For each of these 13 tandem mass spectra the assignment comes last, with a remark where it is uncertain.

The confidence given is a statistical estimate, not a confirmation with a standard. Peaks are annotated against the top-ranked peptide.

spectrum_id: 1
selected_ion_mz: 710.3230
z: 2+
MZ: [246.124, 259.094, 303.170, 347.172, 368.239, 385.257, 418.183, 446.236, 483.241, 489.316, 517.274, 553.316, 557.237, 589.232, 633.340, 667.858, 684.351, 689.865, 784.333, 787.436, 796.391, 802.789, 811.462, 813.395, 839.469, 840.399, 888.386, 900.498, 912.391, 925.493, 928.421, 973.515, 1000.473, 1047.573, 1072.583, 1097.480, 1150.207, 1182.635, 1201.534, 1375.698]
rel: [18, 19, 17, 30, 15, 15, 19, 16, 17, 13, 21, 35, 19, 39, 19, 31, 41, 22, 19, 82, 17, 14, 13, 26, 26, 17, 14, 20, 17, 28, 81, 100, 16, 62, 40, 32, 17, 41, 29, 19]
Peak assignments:
| m/z | ion |
|---|---|
| 553.32 | y5 |
| 684.35 | y6 |
| 813.40 | y7 |
| 928.42 | y8 |
| 1097.48 | y9-17 |
| 1201.53 | y10 |
Assignment: FASWDEMNVLAH (prob. 0.90)
PTMs: none | Formula: C64H90N16O19S | Calculated mass: 1418.6289 Da | Precursor neutral mass: 1418.631 Da | Cleavage: one end was not made by the enzyme

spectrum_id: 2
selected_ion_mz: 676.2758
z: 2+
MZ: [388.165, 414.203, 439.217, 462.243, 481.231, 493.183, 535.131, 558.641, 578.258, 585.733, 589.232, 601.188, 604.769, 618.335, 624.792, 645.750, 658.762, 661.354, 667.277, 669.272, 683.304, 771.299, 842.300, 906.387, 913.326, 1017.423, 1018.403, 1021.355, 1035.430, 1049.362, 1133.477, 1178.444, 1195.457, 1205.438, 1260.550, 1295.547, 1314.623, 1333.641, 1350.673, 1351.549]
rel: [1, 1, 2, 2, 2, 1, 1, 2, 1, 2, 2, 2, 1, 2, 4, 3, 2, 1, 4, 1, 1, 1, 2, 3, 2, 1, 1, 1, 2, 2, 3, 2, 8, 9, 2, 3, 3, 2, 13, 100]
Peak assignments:
| m/z | ion |
|---|---|
| 439.22 | y3 |
| 589.23 | y10-18^2 |
| 667.28 | precursor-18^2 |
| 842.30 | b8 |
| 906.39 | y8 |
| 913.33 | b9 |
| 1017.42 | y9-18 |
| 1018.40 | y9-17 |
| 1035.43 | y9 |
| 1178.44 | y10-17 |
| 1195.46 | y10 |
| 1205.44 | b11 |
| 1351.55 | precursor |
Assignment: GVC(cam)EETSGAYEK + a sodium ion in place of a proton (+21.982 Da) (site open) (prob. 0.90)
Precursor neutral mass: 1350.537 Da

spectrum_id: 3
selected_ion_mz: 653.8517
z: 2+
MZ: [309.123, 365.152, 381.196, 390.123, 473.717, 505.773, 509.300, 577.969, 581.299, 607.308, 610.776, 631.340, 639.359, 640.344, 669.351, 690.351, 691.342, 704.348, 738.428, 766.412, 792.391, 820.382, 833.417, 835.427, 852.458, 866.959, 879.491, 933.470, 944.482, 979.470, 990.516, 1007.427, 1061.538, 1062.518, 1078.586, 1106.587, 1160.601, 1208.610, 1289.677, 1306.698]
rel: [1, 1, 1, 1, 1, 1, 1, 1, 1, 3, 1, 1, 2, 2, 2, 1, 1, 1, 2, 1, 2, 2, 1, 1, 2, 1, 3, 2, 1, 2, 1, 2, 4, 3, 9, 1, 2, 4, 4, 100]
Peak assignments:
| m/z | ion |
|---|---|
| 669.35 | b6 |
| 766.41 | y6 |
| 792.39 | a7 |
| 820.38 | b7 |
| 879.49 | y7 |
| 933.47 | b8 |
| 990.52 | y8-17 |
| 1061.54 | b9 |
| 1078.59 | y9 |
| 1160.60 | b10 |
| 1306.70 | precursor |
Assignment: VEAQLQELQVK + a sodium ion in place of a proton (+21.982 Da) (site open) (prob. 0.40)
Precursor neutral mass: 1305.689 Da

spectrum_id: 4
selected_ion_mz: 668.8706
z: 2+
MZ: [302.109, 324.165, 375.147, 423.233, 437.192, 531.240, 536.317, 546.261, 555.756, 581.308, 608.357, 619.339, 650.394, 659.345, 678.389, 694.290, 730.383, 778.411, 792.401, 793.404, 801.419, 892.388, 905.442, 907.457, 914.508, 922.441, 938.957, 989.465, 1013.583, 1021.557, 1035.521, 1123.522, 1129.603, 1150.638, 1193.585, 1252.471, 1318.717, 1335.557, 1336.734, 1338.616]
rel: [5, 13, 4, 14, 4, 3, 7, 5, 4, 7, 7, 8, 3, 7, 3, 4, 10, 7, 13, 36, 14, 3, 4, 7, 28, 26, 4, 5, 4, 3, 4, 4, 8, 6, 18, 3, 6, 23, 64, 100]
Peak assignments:
| m/z | ion |
|---|---|
| 324.17 | b3 |
| 423.23 | b4 |
| 536.32 | b5 |
| 546.26 | y5 |
| 619.34 | y12^2 |
| 650.39 | a7 |
| 659.35 | y6 |
| 678.39 | b7 |
| 730.38 | y7 |
| 801.42 | y8 |
| 914.51 | y9 |
| 1150.64 | y11 |
| 1336.73 | precursor |
Assignment: VSHVLAALQAGN(deam)R (prob. 0.55); or VSHVLAALQ(deam)AGNR (prob. 0.45)
Precursor neutral mass: 1335.727 Da

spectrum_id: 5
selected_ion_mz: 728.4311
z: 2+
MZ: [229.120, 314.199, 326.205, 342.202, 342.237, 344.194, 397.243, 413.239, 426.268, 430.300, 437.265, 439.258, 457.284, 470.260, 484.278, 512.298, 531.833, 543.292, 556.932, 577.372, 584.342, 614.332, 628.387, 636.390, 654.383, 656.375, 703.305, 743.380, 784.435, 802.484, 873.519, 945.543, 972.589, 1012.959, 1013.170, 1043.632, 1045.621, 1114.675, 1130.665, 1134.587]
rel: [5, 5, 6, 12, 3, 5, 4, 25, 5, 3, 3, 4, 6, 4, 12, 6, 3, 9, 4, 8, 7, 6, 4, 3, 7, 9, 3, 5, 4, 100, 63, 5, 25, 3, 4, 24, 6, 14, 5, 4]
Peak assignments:
| m/z | ion |
|---|---|
| 229.12 | b2 |
| 342.20 | b3 |
| 413.24 | b4 |
| 430.30 | y4 |
| 437.27 | y9^2 |
| 484.28 | b5 |
| 543.29 | internal PGAFLG |
| 577.37 | y5 |
| 654.38 | b7 |
| 802.48 | y8 |
| 873.52 | y9 |
| 972.59 | y10 |
| 1043.63 | y11 |
| 1114.68 | y12 |
Assignment: N(deam)LIAAVAPGAFLGLK (prob. 0.98)
PTMs: deamidation on N1 | Formula: C69H114N16O18 | Calculated mass: 1454.8497 Da | Precursor neutral mass: 1454.848 Da

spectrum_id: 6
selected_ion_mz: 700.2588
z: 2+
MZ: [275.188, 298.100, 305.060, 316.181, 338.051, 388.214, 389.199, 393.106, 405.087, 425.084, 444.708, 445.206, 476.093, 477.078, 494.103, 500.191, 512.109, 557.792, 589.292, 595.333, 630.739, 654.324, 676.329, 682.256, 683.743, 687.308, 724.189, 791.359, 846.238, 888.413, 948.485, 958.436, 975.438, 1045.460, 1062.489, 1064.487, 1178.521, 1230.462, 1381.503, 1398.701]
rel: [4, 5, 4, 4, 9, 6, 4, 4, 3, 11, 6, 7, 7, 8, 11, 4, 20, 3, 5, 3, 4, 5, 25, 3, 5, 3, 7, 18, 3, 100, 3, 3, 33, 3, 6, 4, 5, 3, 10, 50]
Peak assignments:
| m/z | ion |
|---|---|
| 338.05 | b2 |
| 425.08 | b3 |
| 444.71 | y8^2 |
| 494.10 | b4-18 |
| 512.11 | b4 |
| 589.29 | y5 |
| 676.33 | y6 |
| 724.19 | b6 |
| 791.36 | y7 |
| 888.41 | y8 |
| 975.44 | y9 |
| 1045.46 | y10-17 |
| 1062.49 | y10 |
Assignment: C(cys)DSSPDSAEDVR (prob. 0.85)
PTMs: cysteinylation on C1 | Formula: C51H82N16O26S2 | Calculated mass: 1398.5028 Da | Precursor neutral mass: 1398.503 Da

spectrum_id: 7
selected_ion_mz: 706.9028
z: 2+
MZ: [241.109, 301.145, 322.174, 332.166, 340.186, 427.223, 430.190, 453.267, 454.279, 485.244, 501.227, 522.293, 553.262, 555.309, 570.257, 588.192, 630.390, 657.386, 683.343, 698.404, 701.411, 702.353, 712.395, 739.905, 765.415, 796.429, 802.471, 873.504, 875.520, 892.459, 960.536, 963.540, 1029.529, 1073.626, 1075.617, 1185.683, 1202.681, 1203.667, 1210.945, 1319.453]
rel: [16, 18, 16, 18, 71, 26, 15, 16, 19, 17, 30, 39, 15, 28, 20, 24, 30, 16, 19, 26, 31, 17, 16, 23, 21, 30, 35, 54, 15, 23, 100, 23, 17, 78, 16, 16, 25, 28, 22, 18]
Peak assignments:
| m/z | ion |
|---|---|
| 322.17 | b3-18 |
| 340.19 | b3 |
| 453.27 | b4 |
| 522.29 | b5-18 |
| 630.39 | y5 |
| 698.40 | precursor-17^2 |
| 701.41 | y6 |
| 712.40 | b7 |
| 765.42 | b8-18 |
| 802.47 | y7 |
| 873.50 | y8 |
| 960.54 | y9 |
| 1073.63 | y10 |
| 1202.68 | y11 |
Assignment: (+26)-IAELSATAQEIIK (prob. 0.85)
PTMs: an acetaldehyde adduct on the N-terminus | Calculated mass: 1411.7922 Da | Precursor neutral mass: 1411.791 Da

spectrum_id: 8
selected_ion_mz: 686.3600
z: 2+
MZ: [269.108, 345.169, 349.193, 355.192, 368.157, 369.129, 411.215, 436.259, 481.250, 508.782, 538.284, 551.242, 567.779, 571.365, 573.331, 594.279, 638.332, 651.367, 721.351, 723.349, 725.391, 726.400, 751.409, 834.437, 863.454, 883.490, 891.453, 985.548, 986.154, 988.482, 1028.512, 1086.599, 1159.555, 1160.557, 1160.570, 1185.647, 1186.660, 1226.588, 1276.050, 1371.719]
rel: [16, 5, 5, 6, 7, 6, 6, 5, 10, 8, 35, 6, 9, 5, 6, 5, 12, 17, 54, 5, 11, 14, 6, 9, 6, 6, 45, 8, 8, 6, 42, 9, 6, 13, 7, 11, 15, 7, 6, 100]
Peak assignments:
| m/z | ion |
|---|---|
| 481.25 | b4 |
| 538.28 | b5 |
| 651.37 | b6 |
| 721.35 | y6 |
| 834.44 | y7 |
| 891.45 | y8 |
| 1028.51 | y9 |
| 1159.56 | y10 |
Assignment: VIMHGIPNFESK (prob. 0.90)
PTMs: none | Formula: C62H98N16O17S | Calculated mass: 1370.7017 Da | Precursor neutral mass: 1370.705 Da | Cleavage: one end was not made by the enzyme

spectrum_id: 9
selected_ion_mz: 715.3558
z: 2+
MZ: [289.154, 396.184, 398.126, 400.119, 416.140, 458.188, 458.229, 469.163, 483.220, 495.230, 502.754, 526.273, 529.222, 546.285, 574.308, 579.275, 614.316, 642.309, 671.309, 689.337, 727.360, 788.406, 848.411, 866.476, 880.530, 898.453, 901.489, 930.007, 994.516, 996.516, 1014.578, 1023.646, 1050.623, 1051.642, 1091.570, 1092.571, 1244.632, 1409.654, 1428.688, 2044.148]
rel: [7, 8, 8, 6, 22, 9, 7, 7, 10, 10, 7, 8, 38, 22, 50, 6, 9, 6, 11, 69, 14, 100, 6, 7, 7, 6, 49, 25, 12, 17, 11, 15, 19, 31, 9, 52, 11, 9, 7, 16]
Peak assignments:
| m/z | ion |
|---|---|
| 398.13 | b4-18 |
| 416.14 | b4 |
| 458.19 | internal NDDI |
| 529.22 | b5 |
| 574.31 | y4 |
| 614.32 | a6 |
| 642.31 | b6 |
| 689.34 | y5 |
| 788.41 | y6 |
| 901.49 | y7 |
| 1014.58 | y8 |
| 1244.63 | y10 |
Assignment: ANDDIIVN(deam)WVNR (prob. 0.98)
PTMs: deamidation on N8 | Formula: C62H96N18O21 | Calculated mass: 1428.6997 Da | Precursor neutral mass: 1428.697 Da

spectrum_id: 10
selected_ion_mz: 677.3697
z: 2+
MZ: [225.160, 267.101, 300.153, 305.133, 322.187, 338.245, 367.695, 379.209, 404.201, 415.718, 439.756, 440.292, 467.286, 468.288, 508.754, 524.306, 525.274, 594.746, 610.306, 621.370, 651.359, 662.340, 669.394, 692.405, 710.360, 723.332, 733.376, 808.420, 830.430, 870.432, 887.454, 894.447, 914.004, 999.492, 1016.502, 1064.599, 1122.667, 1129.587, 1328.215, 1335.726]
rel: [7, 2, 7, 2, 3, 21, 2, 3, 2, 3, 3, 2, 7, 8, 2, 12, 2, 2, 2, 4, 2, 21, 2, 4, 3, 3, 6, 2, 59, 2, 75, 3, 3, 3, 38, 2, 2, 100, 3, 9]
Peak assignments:
| m/z | ion |
|---|---|
| 225.16 | b2 |
| 322.19 | y2 |
| 338.25 | b3 |
| 379.21 | y3 |
| 415.72 | y7^2 |
| 467.29 | b4 |
| 508.75 | y9^2 |
| 524.31 | b5 |
| 621.37 | b6 |
| 662.34 | y5 |
| 692.41 | b7 |
| 733.38 | y6 |
| 830.43 | y7 |
| 870.43 | y8-17 |
| 887.45 | y8 |
| 1016.50 | y9 |
| 1129.59 | y10 |
Assignment: (+26)-VVLEGPAPWGFR (prob. 0.85)
PTMs: an acetaldehyde adduct on the N-terminus | Calculated mass: 1352.7241 Da | Precursor neutral mass: 1352.725 Da

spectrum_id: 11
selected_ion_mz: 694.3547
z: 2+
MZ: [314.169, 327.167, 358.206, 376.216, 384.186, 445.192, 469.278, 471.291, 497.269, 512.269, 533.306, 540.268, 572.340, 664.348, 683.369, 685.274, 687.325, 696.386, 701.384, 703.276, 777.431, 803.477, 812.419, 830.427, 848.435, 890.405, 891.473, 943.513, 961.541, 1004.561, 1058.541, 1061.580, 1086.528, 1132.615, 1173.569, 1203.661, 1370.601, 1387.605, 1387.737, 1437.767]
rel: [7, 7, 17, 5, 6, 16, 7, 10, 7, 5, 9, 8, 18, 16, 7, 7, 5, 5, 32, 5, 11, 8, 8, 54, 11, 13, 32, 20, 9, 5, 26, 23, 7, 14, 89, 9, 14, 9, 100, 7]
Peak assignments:
| m/z | ion |
|---|---|
| 358.21 | y4 |
| 445.19 | b4 |
| 471.29 | y5 |
| 540.27 | b5-18 |
| 572.34 | y6 |
| 683.37 | y7-18 |
| 687.33 | b6 |
| 701.38 | y7 |
| 812.42 | y8-18 |
| 830.43 | y8 |
| 943.51 | y9 |
| 1058.54 | y10 |
| 1173.57 | y11 |
Assignment: TIDDLEETLAS(-h2o)AK (prob. 0.80); or TIDDLEET(-h2o)LASAK (prob. 0.05)
Precursor neutral mass: 1386.695 Da

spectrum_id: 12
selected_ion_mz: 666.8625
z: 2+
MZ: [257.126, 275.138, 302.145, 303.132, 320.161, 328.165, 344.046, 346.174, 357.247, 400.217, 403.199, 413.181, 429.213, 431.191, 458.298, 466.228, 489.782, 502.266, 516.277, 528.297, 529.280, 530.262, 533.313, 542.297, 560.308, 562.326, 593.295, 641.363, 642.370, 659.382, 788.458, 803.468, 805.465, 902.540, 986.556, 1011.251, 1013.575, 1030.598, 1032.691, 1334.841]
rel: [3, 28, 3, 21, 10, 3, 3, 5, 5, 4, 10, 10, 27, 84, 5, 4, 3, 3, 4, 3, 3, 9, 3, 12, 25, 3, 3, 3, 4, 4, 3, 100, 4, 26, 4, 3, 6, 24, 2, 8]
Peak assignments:
| m/z | ion |
|---|---|
| 275.14 | a2 |
| 303.13 | b2 |
| 357.25 | y3 |
| 403.20 | a3 |
| 413.18 | b3-18 |
| 431.19 | b3 |
| 458.30 | y4 |
| 502.27 | a4 |
| 530.26 | b4 |
| 560.31 | internal PTFTI |
| 803.47 | y7 |
| 902.54 | y8 |
| 1013.58 | y9-17 |
| 1030.60 | y9 |
Assignment: (+26)-EFQVPTFTIPK (prob. 0.90)
PTMs: an acetaldehyde adduct on the N-terminus | Calculated mass: 1331.7125 Da | Precursor neutral mass: 1331.710 Da

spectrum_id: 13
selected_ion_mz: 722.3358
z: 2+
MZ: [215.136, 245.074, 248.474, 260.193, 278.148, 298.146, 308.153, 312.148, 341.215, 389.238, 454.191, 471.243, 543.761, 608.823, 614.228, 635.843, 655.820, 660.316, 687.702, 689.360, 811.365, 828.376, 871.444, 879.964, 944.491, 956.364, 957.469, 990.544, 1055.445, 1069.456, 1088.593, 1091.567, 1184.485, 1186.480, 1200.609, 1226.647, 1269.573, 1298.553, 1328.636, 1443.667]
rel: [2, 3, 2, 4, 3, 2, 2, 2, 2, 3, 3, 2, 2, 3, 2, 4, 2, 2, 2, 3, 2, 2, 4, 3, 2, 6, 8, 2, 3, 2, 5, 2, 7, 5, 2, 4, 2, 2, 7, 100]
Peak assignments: -
Assignment: not identified
Precursor neutral mass: 1442.657 Da

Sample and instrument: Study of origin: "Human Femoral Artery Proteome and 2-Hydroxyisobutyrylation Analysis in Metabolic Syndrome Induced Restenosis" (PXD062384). The sample was obtained from Homo sapiens. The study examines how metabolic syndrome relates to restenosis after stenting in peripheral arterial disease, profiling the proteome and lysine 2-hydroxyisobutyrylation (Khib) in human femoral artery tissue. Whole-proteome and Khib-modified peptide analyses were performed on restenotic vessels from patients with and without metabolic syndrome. The protease used was trypsin. MS instrument: timsTOF Pro. Peaks come from MaxQuant's processed lists, in which most multiply charged fragments are given as 1+.